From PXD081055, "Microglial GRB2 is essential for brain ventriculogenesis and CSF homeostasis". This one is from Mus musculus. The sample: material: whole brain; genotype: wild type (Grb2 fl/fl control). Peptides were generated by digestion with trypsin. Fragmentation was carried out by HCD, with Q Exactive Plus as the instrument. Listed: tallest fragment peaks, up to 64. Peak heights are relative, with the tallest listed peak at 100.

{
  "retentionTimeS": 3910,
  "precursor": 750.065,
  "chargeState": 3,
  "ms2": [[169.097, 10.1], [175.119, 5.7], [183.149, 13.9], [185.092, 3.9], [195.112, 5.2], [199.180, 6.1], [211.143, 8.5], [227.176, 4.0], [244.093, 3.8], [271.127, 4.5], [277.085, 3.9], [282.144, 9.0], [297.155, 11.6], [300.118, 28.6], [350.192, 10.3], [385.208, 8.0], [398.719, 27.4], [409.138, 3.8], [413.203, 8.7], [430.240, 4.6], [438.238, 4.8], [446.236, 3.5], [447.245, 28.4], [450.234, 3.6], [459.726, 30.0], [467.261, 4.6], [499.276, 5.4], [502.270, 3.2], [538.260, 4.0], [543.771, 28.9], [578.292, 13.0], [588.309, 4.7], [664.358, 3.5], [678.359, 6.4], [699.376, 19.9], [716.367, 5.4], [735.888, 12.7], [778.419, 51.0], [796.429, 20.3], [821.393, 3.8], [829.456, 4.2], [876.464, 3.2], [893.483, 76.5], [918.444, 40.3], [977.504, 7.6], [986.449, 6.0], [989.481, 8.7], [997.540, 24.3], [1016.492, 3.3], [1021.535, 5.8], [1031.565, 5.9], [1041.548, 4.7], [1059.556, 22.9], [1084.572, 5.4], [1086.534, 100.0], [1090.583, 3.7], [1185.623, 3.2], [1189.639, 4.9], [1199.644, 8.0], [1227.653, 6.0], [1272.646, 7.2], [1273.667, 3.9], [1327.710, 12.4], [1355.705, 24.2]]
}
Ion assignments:
* 175.119 = y1 +R
* 446.236 = y4 +SPS
* 699.376 = y7 +PGV
* 350.192 = y7^2
* 796.429 = y8 +P
* 398.719 = y8^2
* 893.483 = y9 +P
* 447.245 = y9^2
* 1021.535 = y10 +Q
* 1189.639 = y12 +PA
* 735.888 = y15^2 +PPS
* 778.419 = b8
* 438.238 = b9^2 +P
* 1059.556 = b11 +PS
* 1227.653 = b13 +PA
* 1355.705 = b14 +Q
* 678.359 = b14^2
* 876.464 = y9-17
* 502.270 = y10-18^2
* 1041.548 = b11-18
* 1031.565 = a11
* 1199.644 = a13
* 1327.710 = a14
* 169.097 = internal-PA
* 185.092 = internal-PS
* 195.112 = internal-PP
* 282.144 = internal-PPS
* 297.155 = internal-PAQ
* 450.234 = internal-PPSPA
* 578.292 = internal-PPSPAQ
* 588.309 = internal-PAQPPP
Best candidate: SSGPRPPVPPSPAQPPPGVSPSR
Confidence: 90%
Theoretical neutral mass: 2247.1760 Da
Share of listed intensity explained: 52%
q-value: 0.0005
Protein match: Adapter molecule crk (Crk, Q64010)
Precursor neutral mass: 2247.173 Da
Cleavage: one end was not made by the enzyme
Stretches of unproven order: S1-V8, P10-S11, P12-A13, P17-V19, S20-S22